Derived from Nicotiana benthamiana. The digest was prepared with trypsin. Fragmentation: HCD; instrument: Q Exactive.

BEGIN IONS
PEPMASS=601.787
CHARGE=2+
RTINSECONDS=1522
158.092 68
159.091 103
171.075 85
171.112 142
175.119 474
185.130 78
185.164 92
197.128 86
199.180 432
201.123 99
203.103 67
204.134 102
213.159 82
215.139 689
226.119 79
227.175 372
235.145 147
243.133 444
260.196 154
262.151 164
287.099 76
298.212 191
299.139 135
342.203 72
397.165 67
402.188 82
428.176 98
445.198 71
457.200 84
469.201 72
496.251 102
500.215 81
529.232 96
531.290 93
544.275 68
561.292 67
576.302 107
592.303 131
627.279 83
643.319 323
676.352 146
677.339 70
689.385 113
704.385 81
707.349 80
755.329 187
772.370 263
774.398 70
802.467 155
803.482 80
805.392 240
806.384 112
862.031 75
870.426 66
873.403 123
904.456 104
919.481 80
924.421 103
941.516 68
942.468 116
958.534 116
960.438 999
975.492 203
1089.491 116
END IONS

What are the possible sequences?
LESTEFSFSR
Probability: 0.99

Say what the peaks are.
y1 (175.119) | y2 (262.151) | y4 (496.251) | y5 (643.319) | y6 (772.370) | y7 (873.403) | y8 (960.438) | y9 (1089.491) | b2 (243.133) | y1-17 (158.092) | y6-17 (755.329) | a2 (215.139)

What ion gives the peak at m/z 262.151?
The peak at m/z 262.151 comes from y2, that is, the last 2 residues (SR), charge 1+.

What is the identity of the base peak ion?
m/z 960.438 is assigned as y8, that is, the last 8 residues (STEFSFSR), charge 1+.

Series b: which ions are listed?
b2.

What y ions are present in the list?
y1, y2, y4, y5, y6, y7, y8 and y9.